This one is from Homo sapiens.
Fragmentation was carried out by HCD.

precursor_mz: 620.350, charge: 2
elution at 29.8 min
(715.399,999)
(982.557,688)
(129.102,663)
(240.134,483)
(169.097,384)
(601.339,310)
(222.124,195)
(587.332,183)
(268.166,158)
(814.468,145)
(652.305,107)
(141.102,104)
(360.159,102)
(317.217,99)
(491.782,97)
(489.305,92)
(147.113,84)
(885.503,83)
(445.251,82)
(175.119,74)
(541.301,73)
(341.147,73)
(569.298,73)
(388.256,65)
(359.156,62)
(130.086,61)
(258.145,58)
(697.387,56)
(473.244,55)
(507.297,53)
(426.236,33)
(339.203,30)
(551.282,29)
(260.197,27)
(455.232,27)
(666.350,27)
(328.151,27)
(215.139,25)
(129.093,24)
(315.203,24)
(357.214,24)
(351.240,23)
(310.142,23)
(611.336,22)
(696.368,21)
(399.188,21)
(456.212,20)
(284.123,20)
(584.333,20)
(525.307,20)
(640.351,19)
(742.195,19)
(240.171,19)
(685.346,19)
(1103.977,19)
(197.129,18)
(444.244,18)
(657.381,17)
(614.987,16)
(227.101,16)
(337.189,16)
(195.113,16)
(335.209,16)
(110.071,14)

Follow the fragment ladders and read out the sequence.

A neutral mass of 1238.685 Da follows from the precursor at m/z 620.350 with charge 2+.

y series, C-terminal end first, starting from the mass of water plus a proton (19.018):
y1 147.113: +128.095 = K
y2 260.197: +113.084 = L/I
y3 317.217: +57.020 = G
y4 388.256: +71.039 = A
y5 489.305: +101.049 = T
y7 715.399: +226.094 = a gap that could be E + P
y8 814.468: +99.069 = V
y9 885.503: +71.035 = A
y10 982.557: +97.054 = P
From the end of the y ladder to the whole peptide (MH+): 257.14 = a gap that could be A + W, or E + K, or R + T

Stepping through the b ions from the N-terminus, beginning from a proton (1.007):
b2 258.145: +257.138 = a gap that could be E + K, or R + T
b4 426.236: +168.091 = a gap that could be A + P
b5 525.307: +99.071 = V

Result: [257.138]PAV[226.094]TAGLK, incomplete where a mass is shown. Any L could be I.

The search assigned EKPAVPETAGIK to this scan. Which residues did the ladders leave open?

Gap 257.138 -> EK (257.138)
Gap 226.094 -> PE (226.095)
The whole peptide comes to 1238.687 Da, against 1238.685 measured.

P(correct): 0.99
Peak labels:
m/z 129.102: y1-H2O
m/z 130.086: y1-NH3
m/z 141.102: internal PA-CO
m/z 147.113: y1
m/z 169.097: internal PA
m/z 197.129: internal VP
m/z 227.101: internal PE
m/z 240.134: b2-H2O
m/z 258.145: b2
m/z 260.197: y2
m/z 268.166: internal PAV
m/z 310.142: internal PET-H2O
m/z 317.217: y3
m/z 328.151: internal PET
m/z 337.189: b3-H2O
m/z 359.156: internal ETAG
m/z 388.256: y4
m/z 399.188: internal PETA
m/z 426.236: b4
m/z 456.212: internal PETAG
m/z 489.305: y5
m/z 491.782: y10^2
m/z 507.297: b5-H2O
m/z 525.307: b5
m/z 569.298: internal PETAGI
m/z 697.387: y7-H2O
m/z 715.399: y7
m/z 814.468: y8
m/z 885.503: y9
m/z 982.557: y10